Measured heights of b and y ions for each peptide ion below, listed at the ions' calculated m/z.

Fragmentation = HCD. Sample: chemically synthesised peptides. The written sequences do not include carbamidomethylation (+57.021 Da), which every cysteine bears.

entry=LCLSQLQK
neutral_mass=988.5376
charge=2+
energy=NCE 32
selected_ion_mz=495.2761
Mass,Abund,ion
147.113,11.0,y1
274.122,56.0,b2
275.171,16.0,y2
387.206,4.0,b3
388.255,17.0,y3
438.734,11.0,y7^2
516.314,8.0,y4
602.297,7.0,b5
603.346,61.0,y5
715.381,1.0,b6
716.430,100.0,y6
876.461,45.0,y7

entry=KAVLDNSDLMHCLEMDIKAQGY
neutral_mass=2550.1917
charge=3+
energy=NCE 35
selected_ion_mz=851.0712
Mass,Abund,ion
182.081,66.7,y1
200.139,54.2,b2
239.103,25.0,y2
299.208,66.7,b3
367.161,41.7,y3
412.292,45.8,b4
438.198,16.7,y4
527.319,33.3,b5
566.293,83.3,y5
612.806,37.5,b11^2
679.377,50.0,y6
692.821,45.8,b12^2
732.834,16.7,y12^2
749.363,25.0,b13^2
794.404,16.7,y7
813.884,50.0,b14^2
843.421,41.7,b8
879.405,12.5,b15^2
925.445,16.7,y8
936.918,100.0,b16^2
955.926,4.2,y16^2
956.505,29.2,b9
993.460,20.8,b17^2
1054.487,12.5,y9
1057.508,4.2,b18^2
1087.545,54.2,b10
1093.026,8.3,b19^2
1127.003,4.2,y19^2
1167.571,12.5,y10
1176.537,4.2,y20^2
1224.604,12.5,b11
1327.602,8.3,y11

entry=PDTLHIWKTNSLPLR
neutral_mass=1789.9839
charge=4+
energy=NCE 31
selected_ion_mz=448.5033
Mass,Abund,ion
175.119,17.0,y1
193.132,13.0,y3^2
213.087,5.0,b2
282.642,11.0,b5^2
288.203,6.0,y2
314.135,7.0,b3
339.184,3.0,b6^2
385.256,100.0,y3
427.219,4.0,b4
431.891,2.0,b11^3
432.224,3.0,b7^2
455.598,5.0,y11^3
464.782,4.0,y8^2
493.293,2.0,y12^3
498.340,4.0,y4
526.975,1.0,y13^3
546.795,2.0,b9^2
557.822,5.0,y9^2
564.278,9.0,b5
565.318,6.0,y14^3
585.372,5.0,y5
614.364,2.0,y10^2
647.333,2.0,b11^2
677.362,3.0,b6
682.893,2.0,y11^2
699.415,2.0,y6
800.462,4.0,y7
863.441,1.0,b7
928.557,1.0,y8

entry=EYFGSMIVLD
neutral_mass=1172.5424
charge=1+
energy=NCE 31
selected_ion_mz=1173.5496
Mass,Abund,ion
293.113,46.1,b2
440.182,31.5,b3
497.203,19.1,b4
584.235,33.7,b5
715.276,100.0,b6
828.360,47.2,b7

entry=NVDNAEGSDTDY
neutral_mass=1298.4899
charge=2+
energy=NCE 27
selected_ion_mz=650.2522
Mass,Abund,ion
182.081,100.0,y1
214.119,28.0,b2
297.108,44.0,y2
329.146,11.0,b3
398.156,6.0,y3
443.188,9.0,b4
514.226,45.0,b5
643.268,21.0,b6
657.236,11.0,y6
700.290,5.0,b7
786.279,6.0,y7
787.322,7.0,b8
902.349,10.0,b9
1003.396,6.0,b10
1118.423,15.0,b11

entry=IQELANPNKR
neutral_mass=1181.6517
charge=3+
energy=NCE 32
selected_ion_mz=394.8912
Mass,Abund,ion
175.119,20.0,y1
242.150,12.0,b2
257.658,19.0,y4^2
303.214,6.0,y2
314.680,10.0,y5^2
350.198,12.0,y6^2
371.193,10.0,b3
406.741,11.0,y7^2
417.257,9.0,y3
471.262,7.0,y8^2
484.277,2.0,b4
514.310,100.0,y4
535.291,3.0,y9^2
628.353,39.0,y5
699.390,52.0,y6
812.474,21.0,y7
941.516,3.0,y8

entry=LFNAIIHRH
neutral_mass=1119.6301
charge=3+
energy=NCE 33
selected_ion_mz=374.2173
Mass,Abund,ion
156.077,19.0,y1
225.122,10.0,y3^2
261.160,7.0,b2
281.664,12.0,y4^2
312.178,41.0,y2
338.206,9.0,y5^2
373.725,9.0,y6^2
375.203,4.0,b3
430.746,9.0,y7^2
446.240,4.0,b4
449.237,65.0,y3
504.280,4.0,y8^2
562.321,100.0,y4
675.405,39.0,y5
746.442,30.0,y6
860.485,9.0,y7

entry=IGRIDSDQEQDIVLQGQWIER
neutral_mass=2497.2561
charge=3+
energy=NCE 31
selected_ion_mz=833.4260
Mass,Abund,ion
175.119,18.5,y1
304.162,16.3,y2
327.214,7.6,b3
417.246,12.0,y3
507.746,3.3,b9^2
555.325,17.4,b5
571.775,8.7,b10^2
603.325,18.5,y4
629.289,100.0,b11^2
642.357,6.5,b6
685.831,14.1,b12^2
731.383,8.7,y5
735.365,3.3,b13^2
757.384,21.7,b7
788.405,90.2,y6
885.442,19.6,b8
916.464,55.4,y7
1014.485,26.1,b9
1029.548,66.3,y8
1128.616,40.2,y9
1142.544,9.8,b10
1241.700,3.3,y10
1257.571,40.2,b11
1370.655,8.7,b12
1469.723,9.8,b13

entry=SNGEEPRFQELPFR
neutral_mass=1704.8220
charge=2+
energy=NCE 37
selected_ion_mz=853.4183
Mass,Abund,ion
175.119,54.0,y1
202.082,23.0,b2
259.104,18.0,b3
322.187,4.0,y2
388.146,6.0,b4
419.240,36.0,y3
532.324,43.0,y4
595.327,100.0,y9^2
659.849,13.0,y10^2
661.367,11.0,y5
752.881,5.0,y12^2
770.343,6.0,b7
789.425,8.0,y6
936.494,32.0,y7
1045.470,6.0,b9
1174.512,50.0,b10
1287.596,20.0,b11
1531.718,6.0,b13

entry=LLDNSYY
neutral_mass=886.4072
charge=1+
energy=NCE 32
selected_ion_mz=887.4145
Mass,Abund,ion
182.081,18.0,y1
227.175,100.0,b2
342.202,83.0,b3
345.145,65.0,y2
456.245,34.0,b4
543.277,76.0,b5
706.341,19.0,b6

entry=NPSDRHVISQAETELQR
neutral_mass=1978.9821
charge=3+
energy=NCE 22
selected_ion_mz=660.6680
Mass,Abund,ion
403.699,75.0,b7^2
460.241,100.0,b8^2
503.757,25.0,b9^2
567.786,50.0,b10^2
603.305,75.0,b11^2
646.352,50.0,y5
667.826,50.0,b12^2
775.394,50.0,y6
846.432,50.0,y7
1061.522,50.0,y9

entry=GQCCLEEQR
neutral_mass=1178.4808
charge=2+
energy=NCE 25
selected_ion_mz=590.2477
Mass,Abund,ion
175.119,10.0,y1
186.087,46.0,b2
303.178,18.0,y2
346.118,21.0,b3
432.220,26.0,y3
497.708,85.0,y7^2
506.149,4.0,b4
561.263,37.0,y4
561.737,5.0,y8^2
619.233,7.0,b5
674.347,27.0,y5
748.275,4.0,b6
834.377,49.0,y6
877.318,1.0,b7
994.408,100.0,y7
1005.376,1.0,b8